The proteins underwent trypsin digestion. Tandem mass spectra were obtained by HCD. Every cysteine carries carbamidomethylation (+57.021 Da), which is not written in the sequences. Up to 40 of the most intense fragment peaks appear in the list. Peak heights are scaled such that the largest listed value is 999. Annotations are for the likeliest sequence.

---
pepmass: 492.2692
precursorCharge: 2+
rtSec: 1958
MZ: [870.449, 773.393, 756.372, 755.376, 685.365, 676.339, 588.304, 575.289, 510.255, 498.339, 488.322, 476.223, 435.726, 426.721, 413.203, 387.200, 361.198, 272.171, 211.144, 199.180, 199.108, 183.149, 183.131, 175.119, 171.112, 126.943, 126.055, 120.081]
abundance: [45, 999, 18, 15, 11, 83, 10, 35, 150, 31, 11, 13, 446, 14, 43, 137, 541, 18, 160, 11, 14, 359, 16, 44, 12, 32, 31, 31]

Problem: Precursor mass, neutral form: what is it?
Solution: 982.524 Da [(m/z − 1.00728) × 2].

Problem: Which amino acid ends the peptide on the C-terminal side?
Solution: Arginine [R].

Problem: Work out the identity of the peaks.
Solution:
ion	m/z
y1	175.119
y2	361.198
y3	476.223
y4	575.289
y5	676.339
y6	773.393
y6++	387.200
y7	870.449
y7++	435.726
b2	211.144
y6-H2O	755.376
y6-NH3	756.372
y7-H2O++	426.721
a2	183.149
int. PT-CO	171.112
int. PT	199.108
int. PTVD	413.203
int. PPTVD	510.255

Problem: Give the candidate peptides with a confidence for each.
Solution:
* LPPTVDWR | near certain

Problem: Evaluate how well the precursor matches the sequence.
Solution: The deviation from the calculated m/z of 492.2691 is +0.2 ppm.

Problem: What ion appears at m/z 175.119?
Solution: At m/z 175.119: y1, corresponding to the last residue (R), charge 1+.